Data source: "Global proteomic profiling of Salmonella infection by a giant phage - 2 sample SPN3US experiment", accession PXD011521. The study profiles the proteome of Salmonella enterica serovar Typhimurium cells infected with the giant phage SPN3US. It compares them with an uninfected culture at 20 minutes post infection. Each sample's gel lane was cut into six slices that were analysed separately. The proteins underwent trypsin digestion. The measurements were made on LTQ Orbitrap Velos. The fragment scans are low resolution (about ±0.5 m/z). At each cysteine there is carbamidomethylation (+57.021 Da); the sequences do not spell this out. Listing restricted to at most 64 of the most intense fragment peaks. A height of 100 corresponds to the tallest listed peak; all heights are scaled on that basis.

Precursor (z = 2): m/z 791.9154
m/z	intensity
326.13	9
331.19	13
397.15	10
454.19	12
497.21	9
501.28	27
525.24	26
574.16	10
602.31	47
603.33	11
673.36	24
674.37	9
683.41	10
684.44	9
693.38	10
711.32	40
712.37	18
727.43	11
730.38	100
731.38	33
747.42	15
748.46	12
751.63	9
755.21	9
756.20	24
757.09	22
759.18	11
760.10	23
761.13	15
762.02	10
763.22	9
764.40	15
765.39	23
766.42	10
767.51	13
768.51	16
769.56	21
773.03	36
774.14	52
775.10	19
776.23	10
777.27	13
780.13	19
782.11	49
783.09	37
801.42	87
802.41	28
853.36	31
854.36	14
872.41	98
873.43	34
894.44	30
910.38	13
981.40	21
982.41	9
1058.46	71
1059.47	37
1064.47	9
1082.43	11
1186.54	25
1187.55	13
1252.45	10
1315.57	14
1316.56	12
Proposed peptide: APVEQWAAGATGLGVR [0.99]
Modifications: none
Molecular formula: C70H111N21O21
Matched intensity: 63%
Bond coverage: 10 of 15
Precursor neutral mass: 1581.816 Da
Order not fixed by the main ion series: A1-V3, G12-L13, G14-R16
Ions assigned:
326.13	9	none
331.19	13	y3
397.15	10	b4
454.19	12	none
497.21	9	a5
501.28	27	y5
525.24	26	b5
574.16	10	none
602.31	47	y6
603.33	11	y6+i
673.36	24	y7
674.37	9	y7+i
683.41	10	none
684.44	9	none
693.38	10	b6-H2O
711.32	40	b6
712.37	18	none
727.43	11	none
730.38	100	y8
731.38	33	y8+i
747.42	15	none
748.46	12	none
751.63	9	none
755.21	9	none
756.20	24	none
757.09	22	none
759.18	11	none
760.10	23	none
761.13	15	none
762.02	10	none
763.22	9	none
764.40	15	b7-H2O
765.39	23	b7-NH3
766.42	10	b7-NH3+i
767.51	13	none
768.51	16	none
769.56	21	none
773.03	36	none
774.14	52	none
775.10	19	none
776.23	10	none
777.27	13	none
780.13	19	none
782.11	49	none
783.09	37	none
801.42	87	y9
802.41	28	y9+i
853.36	31	b8
854.36	14	b8+i
872.41	98	y10
873.43	34	y10+i
894.44	30	none
910.38	13	b9
981.40	21	b10
982.41	9	b10+i
1058.46	71	y11
1059.47	37	y11+i
1064.47	9	b11-H2O
1082.43	11	b11
1186.54	25	y12
1187.55	13	y12+i
1252.45	10	b13
1315.57	14	y13
1316.56	12	y13+i